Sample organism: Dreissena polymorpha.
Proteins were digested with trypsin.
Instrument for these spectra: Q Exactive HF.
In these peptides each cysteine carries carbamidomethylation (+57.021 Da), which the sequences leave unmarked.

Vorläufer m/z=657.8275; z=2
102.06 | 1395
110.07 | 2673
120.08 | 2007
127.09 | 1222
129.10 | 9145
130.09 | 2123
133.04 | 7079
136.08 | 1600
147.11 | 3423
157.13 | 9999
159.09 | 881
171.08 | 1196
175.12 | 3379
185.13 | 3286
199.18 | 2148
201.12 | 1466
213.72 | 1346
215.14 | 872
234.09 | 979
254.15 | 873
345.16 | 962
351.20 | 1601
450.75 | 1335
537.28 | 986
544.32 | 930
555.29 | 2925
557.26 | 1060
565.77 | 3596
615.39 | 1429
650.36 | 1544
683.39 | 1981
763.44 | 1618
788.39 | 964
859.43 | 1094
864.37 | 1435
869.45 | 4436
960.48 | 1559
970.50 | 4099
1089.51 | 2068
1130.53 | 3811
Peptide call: ALCTGEKGFGFK
Conf.: 0.99
PTMs: only the fixed ones
Monoisotopic mass: 1313.6438 Da
Precursor neutral mass: 1313.640 Da
Stretches of unproven order: A1-L2, G5-E6, G8-F9, G10-F11
Peak assignments:
102.06 | 1395 (Imm-E)
110.07 | 2673 (unknown)
120.08 | 2007 (Imm-F)
127.09 | 1222 (unknown)
129.10 | 9145 (y1-H2O)
130.09 | 2123 (y1-NH3)
133.04 | 7079 (Imm-C(cam))
136.08 | 1600 (unknown)
147.11 | 3423 (y1)
157.13 | 9999 (a2)
159.09 | 881 (unknown)
171.08 | 1196 (unknown)
175.12 | 3379 (unknown)
185.13 | 3286 (b2)
199.18 | 2148 (unknown)
201.12 | 1466 (unknown)
213.72 | 1346 (unknown)
215.14 | 872 (unknown)
234.09 | 979 (unknown)
254.15 | 873 (unknown)
345.16 | 962 (b3)
351.20 | 1601 (y3)
450.75 | 1335 (unknown)
537.28 | 986 (unknown)
544.32 | 930 (unknown)
555.29 | 2925 (y5)
557.26 | 1060 (y10-NH3 2+)
565.77 | 3596 (y10 2+)
615.39 | 1429 (unknown)
650.36 | 1544 (unknown)
683.39 | 1981 (y6)
763.44 | 1618 (unknown)
788.39 | 964 (unknown)
859.43 | 1094 (unknown)
864.37 | 1435 (unknown)
869.45 | 4436 (y8)
960.48 | 1559 (unknown)
970.50 | 4099 (y9)
1089.51 | 2068 (unknown)
1130.53 | 3811 (y10)